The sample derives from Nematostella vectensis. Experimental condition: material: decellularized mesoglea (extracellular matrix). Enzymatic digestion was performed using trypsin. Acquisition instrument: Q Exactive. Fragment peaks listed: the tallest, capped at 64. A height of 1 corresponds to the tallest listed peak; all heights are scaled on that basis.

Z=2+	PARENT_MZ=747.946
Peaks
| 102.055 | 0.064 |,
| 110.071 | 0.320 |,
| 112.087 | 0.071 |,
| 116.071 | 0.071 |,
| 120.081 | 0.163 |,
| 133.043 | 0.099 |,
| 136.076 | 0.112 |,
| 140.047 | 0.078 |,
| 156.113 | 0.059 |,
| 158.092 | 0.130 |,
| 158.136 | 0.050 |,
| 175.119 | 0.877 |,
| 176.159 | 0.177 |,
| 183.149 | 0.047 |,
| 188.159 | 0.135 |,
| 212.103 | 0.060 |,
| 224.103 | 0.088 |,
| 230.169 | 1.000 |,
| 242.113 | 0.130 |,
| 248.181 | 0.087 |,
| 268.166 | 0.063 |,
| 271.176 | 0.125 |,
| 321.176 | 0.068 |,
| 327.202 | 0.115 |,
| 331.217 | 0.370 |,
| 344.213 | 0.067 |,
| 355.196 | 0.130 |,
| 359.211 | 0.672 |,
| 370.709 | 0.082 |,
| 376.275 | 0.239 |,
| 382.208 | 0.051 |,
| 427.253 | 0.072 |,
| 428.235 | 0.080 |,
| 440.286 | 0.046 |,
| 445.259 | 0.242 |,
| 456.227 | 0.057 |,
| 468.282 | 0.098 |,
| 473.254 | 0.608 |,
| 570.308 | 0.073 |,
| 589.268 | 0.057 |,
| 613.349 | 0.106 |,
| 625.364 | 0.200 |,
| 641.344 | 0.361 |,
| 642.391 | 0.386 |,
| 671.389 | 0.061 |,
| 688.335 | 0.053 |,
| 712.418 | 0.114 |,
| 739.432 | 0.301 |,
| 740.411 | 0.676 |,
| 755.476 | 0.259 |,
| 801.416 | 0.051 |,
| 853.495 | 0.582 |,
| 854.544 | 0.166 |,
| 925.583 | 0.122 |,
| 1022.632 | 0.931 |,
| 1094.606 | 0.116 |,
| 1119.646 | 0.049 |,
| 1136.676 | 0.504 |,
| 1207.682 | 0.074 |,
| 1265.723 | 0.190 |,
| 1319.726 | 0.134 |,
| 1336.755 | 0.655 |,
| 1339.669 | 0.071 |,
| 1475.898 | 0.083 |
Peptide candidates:
- (tmt)-ENPAVLPSGLLR (prob. 0.99)
PTMs: a TMT 6/10/11-plex tag on the N-terminus
Calculated monoisotopic mass: 1493.8769 Da
Protein: Cilia- and flagella-associated protein 70 (NEMVEDRAFT_v1g158977, A7RI59)
Measured neutral mass: 1493.877 Da
Fragment matches: 102.06: immonium E | 112.09: immonium R-NH3 | 158.09: y1-NH3 | 175.12: y1 | 212.10: internal-NP | 224.10: internal-PSG-H2O | 230.17: cleaved tag | 242.11: internal-PSG | 268.17: internal-PAV | 271.18: y2-NH3 | 331.22: a1 | 355.20: internal-LPSG | 359.21: b1 | 382.21: internal-NPAV | 445.26: a2 | 456.23: b2-NH3 | 468.28: internal-PSGLL | 473.25: b2 | 570.31: b3 | 613.35: a4 | 625.36: y6-NH3 | 641.34: b4 | 642.39: y6 | 712.42: a5 | 739.43: parent-NH3^2 | 740.41: b5 | 755.48: y7 | 853.50: b6 | 854.54: y8 | 925.58: y9 | 1022.63: y10 | 1094.61: b9 | 1119.65: y11-NH3 | 1136.68: y11 | 1207.68: b10